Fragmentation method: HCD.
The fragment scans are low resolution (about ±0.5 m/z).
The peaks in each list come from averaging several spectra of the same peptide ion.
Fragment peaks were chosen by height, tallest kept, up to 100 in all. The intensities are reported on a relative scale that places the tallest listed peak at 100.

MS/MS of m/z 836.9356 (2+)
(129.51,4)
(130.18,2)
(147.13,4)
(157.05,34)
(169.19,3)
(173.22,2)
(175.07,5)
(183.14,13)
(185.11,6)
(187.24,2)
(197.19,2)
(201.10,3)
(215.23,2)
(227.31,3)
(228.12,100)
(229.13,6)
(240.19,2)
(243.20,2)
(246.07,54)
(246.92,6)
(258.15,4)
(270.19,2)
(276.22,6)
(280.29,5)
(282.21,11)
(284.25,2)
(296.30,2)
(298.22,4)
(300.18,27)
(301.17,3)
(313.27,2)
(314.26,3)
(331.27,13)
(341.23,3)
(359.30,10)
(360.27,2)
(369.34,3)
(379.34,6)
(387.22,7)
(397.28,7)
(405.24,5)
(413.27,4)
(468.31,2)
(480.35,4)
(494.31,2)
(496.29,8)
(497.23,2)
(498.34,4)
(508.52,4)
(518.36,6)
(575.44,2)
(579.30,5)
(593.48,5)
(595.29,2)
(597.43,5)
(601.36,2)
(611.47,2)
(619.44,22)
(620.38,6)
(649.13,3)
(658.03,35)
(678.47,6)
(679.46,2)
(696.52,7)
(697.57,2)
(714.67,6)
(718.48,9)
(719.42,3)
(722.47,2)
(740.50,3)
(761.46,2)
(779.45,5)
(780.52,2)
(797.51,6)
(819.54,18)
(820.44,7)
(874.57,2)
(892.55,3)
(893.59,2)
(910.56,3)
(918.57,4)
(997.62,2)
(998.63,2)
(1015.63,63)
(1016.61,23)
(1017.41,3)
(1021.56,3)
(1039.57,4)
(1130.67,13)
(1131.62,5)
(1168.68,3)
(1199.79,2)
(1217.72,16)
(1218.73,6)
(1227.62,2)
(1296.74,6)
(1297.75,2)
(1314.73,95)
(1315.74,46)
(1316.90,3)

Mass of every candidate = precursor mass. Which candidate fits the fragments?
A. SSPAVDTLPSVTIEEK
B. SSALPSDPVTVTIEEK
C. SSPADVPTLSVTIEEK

Candidate B, SSALPSDPVTVTIEEK.

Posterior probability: 0.99
Assignments:
- y1-NH3, 130.18
- b2-H2O, 157.05
- b2, 175.07
- b3-H2O, 228.12
- b3, 246.07
- y2-H2O, 258.15
- y2, 276.22
- a4, 331.27
- b4-H2O, 341.23
- b4, 359.30
- b4 iso1, 360.27
- y3-H2O, 387.22
- y3, 405.24
- y4, 518.36
- y5, 619.44
- y5 iso1, 620.38
- y12^2, 658.03
- y6, 718.48
- y6 iso1, 719.42
- y7, 819.54
- y7 iso1, 820.44
- y8, 918.57
- y9, 1015.63
- y9 iso1, 1016.61
- y10, 1130.67
- y10 iso1, 1131.62
- y11, 1217.72
- y11 iso1, 1218.73
- y12-H2O, 1296.74
- y12, 1314.73
- y12 iso1, 1315.74